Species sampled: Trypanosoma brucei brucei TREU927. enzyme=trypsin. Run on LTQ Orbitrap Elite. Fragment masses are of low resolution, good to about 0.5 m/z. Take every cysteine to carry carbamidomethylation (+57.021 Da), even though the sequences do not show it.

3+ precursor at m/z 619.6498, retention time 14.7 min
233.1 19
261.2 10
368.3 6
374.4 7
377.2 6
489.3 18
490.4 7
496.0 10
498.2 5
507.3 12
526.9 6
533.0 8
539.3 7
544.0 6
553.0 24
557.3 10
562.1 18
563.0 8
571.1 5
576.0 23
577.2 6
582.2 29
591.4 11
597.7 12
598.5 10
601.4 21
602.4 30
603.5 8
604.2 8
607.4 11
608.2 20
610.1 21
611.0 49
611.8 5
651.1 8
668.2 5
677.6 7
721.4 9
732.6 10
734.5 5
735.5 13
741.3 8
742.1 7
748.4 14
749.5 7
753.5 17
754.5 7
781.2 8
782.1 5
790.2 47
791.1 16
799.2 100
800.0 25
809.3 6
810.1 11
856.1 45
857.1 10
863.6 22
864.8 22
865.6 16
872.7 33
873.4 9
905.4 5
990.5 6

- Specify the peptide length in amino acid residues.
  Length: 15 residues.

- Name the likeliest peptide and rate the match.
  1. IFDENDKKNPVSWHK [secure]

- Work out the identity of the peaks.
  a2 233.1, b2 261.2, y6 2+ 377.2, b8 2+ 496.0, y8 2+ 498.2, y13 3+ 533.0, y4-H2O 539.3, b9 2+ 553.0, y4 557.3, y14 3+ 582.2, b10 2+ or b5-H2O 601.4, y10-H2O 2+ 611.0, b11 2+ 651.1, y12 2+ 741.3, y6 753.5, y6 iso1 754.5, y13 2+ 799.2, b14 2+ 856.1, y14-H2O 2+ 863.6, y14 2+ 872.7, b8 990.5

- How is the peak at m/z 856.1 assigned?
  Peak at m/z 856.1, assigned b14 2+: the first 14 residues (IFDENDKKNPVSWH), charge 2+.

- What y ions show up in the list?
  y4, y6, y8, y12, y13 and y14.

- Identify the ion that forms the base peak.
  mz=799.2; ion=y13 2+; description=the last 13 residues (DENDKKNPVSWHK), charge 2+